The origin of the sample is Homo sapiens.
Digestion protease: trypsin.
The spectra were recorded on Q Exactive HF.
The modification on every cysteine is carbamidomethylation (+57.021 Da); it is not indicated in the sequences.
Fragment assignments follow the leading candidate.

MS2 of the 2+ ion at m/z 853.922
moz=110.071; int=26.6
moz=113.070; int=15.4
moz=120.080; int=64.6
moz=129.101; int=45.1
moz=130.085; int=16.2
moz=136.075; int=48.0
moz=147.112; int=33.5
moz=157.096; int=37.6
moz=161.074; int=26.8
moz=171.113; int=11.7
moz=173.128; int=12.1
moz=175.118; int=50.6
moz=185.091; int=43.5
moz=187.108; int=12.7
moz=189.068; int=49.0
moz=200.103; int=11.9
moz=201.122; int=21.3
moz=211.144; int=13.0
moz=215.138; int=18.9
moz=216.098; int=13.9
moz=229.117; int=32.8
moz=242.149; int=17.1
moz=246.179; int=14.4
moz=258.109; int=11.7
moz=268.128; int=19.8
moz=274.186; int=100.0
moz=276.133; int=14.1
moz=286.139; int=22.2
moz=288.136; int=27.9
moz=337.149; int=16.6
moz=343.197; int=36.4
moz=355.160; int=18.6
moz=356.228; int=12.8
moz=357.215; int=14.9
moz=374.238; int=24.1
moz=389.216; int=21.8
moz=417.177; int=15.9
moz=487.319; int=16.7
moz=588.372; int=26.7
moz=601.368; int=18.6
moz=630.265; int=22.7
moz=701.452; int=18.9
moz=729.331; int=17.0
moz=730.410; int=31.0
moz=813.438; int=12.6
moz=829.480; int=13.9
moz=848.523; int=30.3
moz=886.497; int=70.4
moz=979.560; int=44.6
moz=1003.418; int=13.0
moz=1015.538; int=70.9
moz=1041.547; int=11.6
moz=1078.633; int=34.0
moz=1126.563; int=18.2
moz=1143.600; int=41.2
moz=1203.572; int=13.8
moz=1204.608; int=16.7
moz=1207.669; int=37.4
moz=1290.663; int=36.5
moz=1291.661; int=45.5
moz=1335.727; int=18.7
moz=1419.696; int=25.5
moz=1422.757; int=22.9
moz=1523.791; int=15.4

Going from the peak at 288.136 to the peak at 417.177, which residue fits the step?
The difference is 129.041, which corresponds to glutamate (E), residue mass 129.043.

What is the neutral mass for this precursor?
1705.829 Da, from (m/z − 1.00728) × 2.

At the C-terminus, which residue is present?
R, arginine.

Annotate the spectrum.
- 175.118: y_1 +R
- 274.186: y_2 +V
- 389.216: y_3 +D
- 601.368: y_5 +LV
- 730.410: y_6 +E
- 829.480: y_7 +V
- 886.497: y_8 +G
- 1015.538: y_9 +E
- 1143.600: y_10 +Q
- 1290.663: y_11 +F
- 1419.696: y_12 +E
- 189.068: b_2 +GM
- 288.136: b_3 +V
- 417.177: b_4 +E
- 1126.563: y_10-NH3
- 161.074: a_2
- 268.128: internal EGV-H2O
- 286.139: internal EGV
- 120.080: immonium F
- 1291.661: y_11 isotope

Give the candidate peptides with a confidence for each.
GMVEFQEGVELVDVR
Probability correct: 0.99

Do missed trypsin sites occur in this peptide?
No missed cleavages.